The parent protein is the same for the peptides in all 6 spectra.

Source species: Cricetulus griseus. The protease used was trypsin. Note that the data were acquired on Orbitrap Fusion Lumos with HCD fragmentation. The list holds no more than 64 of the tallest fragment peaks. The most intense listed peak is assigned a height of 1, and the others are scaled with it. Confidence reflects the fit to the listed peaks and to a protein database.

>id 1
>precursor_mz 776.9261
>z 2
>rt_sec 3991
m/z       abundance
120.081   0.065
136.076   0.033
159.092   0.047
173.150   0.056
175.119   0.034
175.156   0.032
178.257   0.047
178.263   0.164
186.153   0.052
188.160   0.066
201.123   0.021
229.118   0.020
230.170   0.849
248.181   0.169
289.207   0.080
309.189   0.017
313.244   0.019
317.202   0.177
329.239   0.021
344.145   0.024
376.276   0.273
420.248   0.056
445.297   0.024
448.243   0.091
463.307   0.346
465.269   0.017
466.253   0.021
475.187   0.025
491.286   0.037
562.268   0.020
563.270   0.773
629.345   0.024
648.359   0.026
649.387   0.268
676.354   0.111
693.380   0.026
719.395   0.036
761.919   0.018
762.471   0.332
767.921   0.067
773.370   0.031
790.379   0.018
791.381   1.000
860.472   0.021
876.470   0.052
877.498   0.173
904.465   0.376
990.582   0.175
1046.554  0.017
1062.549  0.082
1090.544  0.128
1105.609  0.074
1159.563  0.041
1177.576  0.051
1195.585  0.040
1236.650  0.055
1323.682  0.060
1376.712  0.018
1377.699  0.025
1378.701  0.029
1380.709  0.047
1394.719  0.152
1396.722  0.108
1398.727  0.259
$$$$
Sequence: (tmt)-SMDIDLWSK(tmt) 99%
Explained peaks:
m/z 159.09: imm. W
m/z 201.12: DI-CO internal
m/z 229.12: DI internal
m/z 230.17: intact tag
m/z 289.21: a1
m/z 317.20: b1
m/z 344.15: DID internal
m/z 376.28: y1
m/z 420.25: a2
m/z 445.30: y2-H2O
m/z 448.24: b2
m/z 463.31: y2
m/z 475.19: MDID internal
m/z 563.27: b3
m/z 648.36: a4
m/z 649.39: y3
m/z 676.35: b4
m/z 762.47: y4
m/z 767.92: precursor-H2O^2
m/z 773.37: b5-H2O
m/z 791.38: b5
m/z 860.47: y5-NH3
m/z 876.47: a6
m/z 877.50: y5
m/z 904.47: b6
m/z 990.58: y6
m/z 1062.55: a7
m/z 1090.54: b7
m/z 1105.61: y7
m/z 1159.56: b8-H2O
m/z 1177.58: b8
m/z 1236.65: y8

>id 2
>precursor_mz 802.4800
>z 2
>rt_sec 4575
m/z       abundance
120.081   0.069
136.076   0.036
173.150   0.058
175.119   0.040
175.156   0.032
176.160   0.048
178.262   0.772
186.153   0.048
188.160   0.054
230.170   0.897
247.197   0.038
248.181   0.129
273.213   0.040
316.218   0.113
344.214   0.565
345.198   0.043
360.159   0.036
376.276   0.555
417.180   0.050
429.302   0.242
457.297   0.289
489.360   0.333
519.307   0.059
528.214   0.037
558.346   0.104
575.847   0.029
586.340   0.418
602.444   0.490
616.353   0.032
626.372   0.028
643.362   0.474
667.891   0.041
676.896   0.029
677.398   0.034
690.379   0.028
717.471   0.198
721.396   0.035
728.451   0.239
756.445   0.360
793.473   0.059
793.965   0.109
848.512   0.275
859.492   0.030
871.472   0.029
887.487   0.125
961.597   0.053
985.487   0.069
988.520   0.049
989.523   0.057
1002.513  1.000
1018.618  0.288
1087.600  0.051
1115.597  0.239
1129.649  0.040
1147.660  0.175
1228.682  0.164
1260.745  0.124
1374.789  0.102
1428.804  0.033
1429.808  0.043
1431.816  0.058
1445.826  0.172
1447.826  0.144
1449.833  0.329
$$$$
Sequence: (tmt)-NLEGIMDILK(tmt) 99%
Explained peaks:
m/z 230.17: intact tag
m/z 316.22: a1
m/z 344.21: b1
m/z 360.16: IMD internal
m/z 376.28: y1
m/z 417.18: GIMD internal
m/z 429.30: a2
m/z 457.30: b2
m/z 489.36: y2
m/z 558.35: a3
m/z 586.34: b3
m/z 602.44: y3
m/z 643.36: b4
m/z 717.47: y4
m/z 728.45: a5
m/z 756.45: b5
m/z 793.47: precursor-H2O^2
m/z 793.97: precursor-NH3^2
m/z 848.51: y5
m/z 859.49: a6
m/z 887.49: b6
m/z 961.60: y6
m/z 985.49: b7-NH3
m/z 1002.51: b7
m/z 1018.62: y7
m/z 1087.60: a8
m/z 1115.60: b8
m/z 1129.65: y8-H2O
m/z 1147.66: y8
m/z 1228.68: b9
m/z 1260.75: y9

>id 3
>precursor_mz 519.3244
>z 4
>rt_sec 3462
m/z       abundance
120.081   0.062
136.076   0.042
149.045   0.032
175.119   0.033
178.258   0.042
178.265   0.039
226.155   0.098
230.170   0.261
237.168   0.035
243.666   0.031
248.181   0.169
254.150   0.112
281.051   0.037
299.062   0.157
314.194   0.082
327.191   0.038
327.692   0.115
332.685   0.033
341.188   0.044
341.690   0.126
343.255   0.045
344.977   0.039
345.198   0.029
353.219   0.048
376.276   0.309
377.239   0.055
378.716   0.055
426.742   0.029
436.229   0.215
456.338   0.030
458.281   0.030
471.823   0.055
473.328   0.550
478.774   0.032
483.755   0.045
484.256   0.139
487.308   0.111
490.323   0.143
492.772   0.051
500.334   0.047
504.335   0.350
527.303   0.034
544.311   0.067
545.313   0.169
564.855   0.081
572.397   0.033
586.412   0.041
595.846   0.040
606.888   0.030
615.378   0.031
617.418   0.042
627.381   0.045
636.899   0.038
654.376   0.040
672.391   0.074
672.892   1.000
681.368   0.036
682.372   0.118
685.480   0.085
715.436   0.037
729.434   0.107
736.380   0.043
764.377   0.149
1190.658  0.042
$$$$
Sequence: (tmt)-LIEK(tmt)GETDLIQK(tmt) 99%
Explained peaks:
m/z 230.17: intact tag
m/z 343.26: b1
m/z 376.28: y1
m/z 456.34: b2
m/z 471.82: b4^2
m/z 487.31: y2-NH3
m/z 500.33: b5^2
m/z 504.34: y2
m/z 564.86: b6^2
m/z 615.38: b7^2
m/z 617.42: y3
m/z 672.89: b8^2
m/z 729.43: b9^2

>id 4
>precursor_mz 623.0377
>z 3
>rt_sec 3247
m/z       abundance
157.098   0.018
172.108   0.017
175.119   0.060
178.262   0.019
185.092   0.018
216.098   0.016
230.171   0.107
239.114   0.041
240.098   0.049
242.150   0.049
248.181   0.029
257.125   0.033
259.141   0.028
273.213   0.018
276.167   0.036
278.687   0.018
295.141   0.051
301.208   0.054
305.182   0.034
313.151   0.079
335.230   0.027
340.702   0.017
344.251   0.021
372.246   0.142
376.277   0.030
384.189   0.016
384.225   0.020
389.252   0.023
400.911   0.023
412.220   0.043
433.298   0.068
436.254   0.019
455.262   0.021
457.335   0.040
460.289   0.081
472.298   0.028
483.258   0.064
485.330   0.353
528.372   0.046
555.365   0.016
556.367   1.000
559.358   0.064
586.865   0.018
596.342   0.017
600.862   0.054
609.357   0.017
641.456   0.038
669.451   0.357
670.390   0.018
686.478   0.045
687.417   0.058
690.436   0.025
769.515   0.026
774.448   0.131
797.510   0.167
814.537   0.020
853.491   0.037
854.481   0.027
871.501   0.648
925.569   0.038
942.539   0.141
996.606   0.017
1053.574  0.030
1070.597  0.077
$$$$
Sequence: (tmt)-AALALQQAPSQVAITR 99%
Explained peaks:
m/z 157.10: PS-CO internal
m/z 175.12: y1
m/z 185.09: PS internal
m/z 216.10: SQ internal
m/z 230.17: intact tag
m/z 242.15: LQ internal
m/z 257.13: QQ internal
m/z 259.14: y2-NH3
m/z 273.21: a1
m/z 276.17: y2
m/z 295.14: PSQ-H2O internal
m/z 301.21: b1
m/z 313.15: PSQ internal
m/z 344.25: a2
m/z 372.25: b2
m/z 384.19: QAPS internal
m/z 389.25: y3
m/z 412.22: PSQV internal
m/z 436.25: y8^2
m/z 457.34: a3
m/z 460.29: y4
m/z 483.26: PSQVA internal
m/z 485.33: b3
m/z 528.37: a4
m/z 556.37: b4
m/z 559.36: y5
m/z 596.34: PSQVAI internal
m/z 641.46: a5
m/z 669.45: b5
m/z 670.39: y6-NH3
m/z 687.42: y6
m/z 769.52: a6
m/z 774.45: y7
m/z 797.51: b6
m/z 853.49: y8-H2O
m/z 854.48: y8-NH3
m/z 871.50: y8
m/z 925.57: b7
m/z 942.54: y9
m/z 996.61: b8
m/z 1053.57: y10-NH3
m/z 1070.60: y10

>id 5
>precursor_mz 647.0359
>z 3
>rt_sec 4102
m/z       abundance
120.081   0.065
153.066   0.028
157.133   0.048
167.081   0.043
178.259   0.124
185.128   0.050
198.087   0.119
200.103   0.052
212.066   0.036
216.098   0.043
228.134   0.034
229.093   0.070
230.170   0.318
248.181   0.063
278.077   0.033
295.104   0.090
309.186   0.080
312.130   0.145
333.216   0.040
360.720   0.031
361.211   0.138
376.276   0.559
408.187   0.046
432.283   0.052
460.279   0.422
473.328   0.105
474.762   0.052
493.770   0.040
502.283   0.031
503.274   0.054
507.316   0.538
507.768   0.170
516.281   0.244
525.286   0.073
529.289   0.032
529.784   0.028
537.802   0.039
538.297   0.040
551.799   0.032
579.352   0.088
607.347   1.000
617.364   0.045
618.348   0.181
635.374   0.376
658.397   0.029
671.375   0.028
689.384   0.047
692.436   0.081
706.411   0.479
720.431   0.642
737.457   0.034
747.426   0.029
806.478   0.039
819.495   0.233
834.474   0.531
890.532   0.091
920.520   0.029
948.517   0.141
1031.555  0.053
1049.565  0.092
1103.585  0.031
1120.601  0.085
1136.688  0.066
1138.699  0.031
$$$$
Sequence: (tmt)-MVFINNTALAQMK(tmt) 99%
Explained peaks:
m/z 120.08: imm. F
m/z 157.13: AL-CO internal
m/z 185.13: AL internal
m/z 198.09: NT-H2O internal
m/z 200.10: AQ internal
m/z 216.10: NT internal
m/z 228.13: IN internal
m/z 229.09: NN internal
m/z 230.17: intact tag
m/z 333.22: a1
m/z 361.21: b1
m/z 376.28: y1
m/z 432.28: a2
m/z 460.28: b2
m/z 507.32: y2
m/z 579.35: a3
m/z 607.35: b3
m/z 617.36: y3-H2O
m/z 618.35: y3-NH3
m/z 635.37: y3
m/z 689.38: y4-NH3
m/z 692.44: a4
m/z 706.41: y4
m/z 720.43: b4
m/z 806.48: a5
m/z 819.50: y5
m/z 834.47: b5
m/z 890.53: y6
m/z 920.52: a6
m/z 948.52: b6
m/z 1031.56: b7-H2O
m/z 1049.57: b7
m/z 1103.59: b8-NH3
m/z 1120.60: b8

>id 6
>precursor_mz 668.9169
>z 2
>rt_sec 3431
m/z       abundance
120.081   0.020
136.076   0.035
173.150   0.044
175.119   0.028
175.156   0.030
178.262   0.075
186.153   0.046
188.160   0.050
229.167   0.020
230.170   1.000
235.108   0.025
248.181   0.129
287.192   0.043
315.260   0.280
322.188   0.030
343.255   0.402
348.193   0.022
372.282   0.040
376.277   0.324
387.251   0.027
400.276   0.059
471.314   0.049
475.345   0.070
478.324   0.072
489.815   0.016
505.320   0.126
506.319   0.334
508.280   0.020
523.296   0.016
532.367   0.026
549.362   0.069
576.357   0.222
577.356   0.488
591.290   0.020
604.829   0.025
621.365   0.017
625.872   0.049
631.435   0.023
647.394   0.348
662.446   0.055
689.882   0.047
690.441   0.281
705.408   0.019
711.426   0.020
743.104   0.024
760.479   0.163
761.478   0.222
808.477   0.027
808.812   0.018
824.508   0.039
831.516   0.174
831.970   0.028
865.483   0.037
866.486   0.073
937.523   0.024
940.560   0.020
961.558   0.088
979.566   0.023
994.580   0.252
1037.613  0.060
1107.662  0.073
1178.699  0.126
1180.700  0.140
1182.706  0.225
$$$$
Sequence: (tmt)-LYAIAAEK(tmt) 99%
Explained peaks:
m/z 136.08: imm. Y
m/z 230.17: intact tag
m/z 235.11: YA internal
m/z 315.26: a1
m/z 343.26: b1
m/z 348.19: YAI internal
m/z 376.28: y1
m/z 478.32: a2
m/z 505.32: y2
m/z 506.32: b2
m/z 549.36: a3
m/z 576.36: y3
m/z 577.36: b3
m/z 647.39: y4
m/z 662.45: a4
m/z 690.44: b4
m/z 760.48: y5
m/z 761.48: b5
m/z 831.52: y6
m/z 961.56: b7
m/z 994.58: y7

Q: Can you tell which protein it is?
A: Leucine-rich PPR motif-containing protein, mitochondrial (Lrpprc, G3GV47).

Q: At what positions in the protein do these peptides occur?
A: LYAIAAEK (58-65), NLEGIMDILK (453-462), SMDIDLWSK (550-558), LIEKGETDLIQK (864-875), AALALQQAPSQVAITR (1128-1143), MVFINNTALAQMK (1175-1187).

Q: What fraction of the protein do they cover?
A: The peptides include 68 of the 1392 residues of the protein (5%).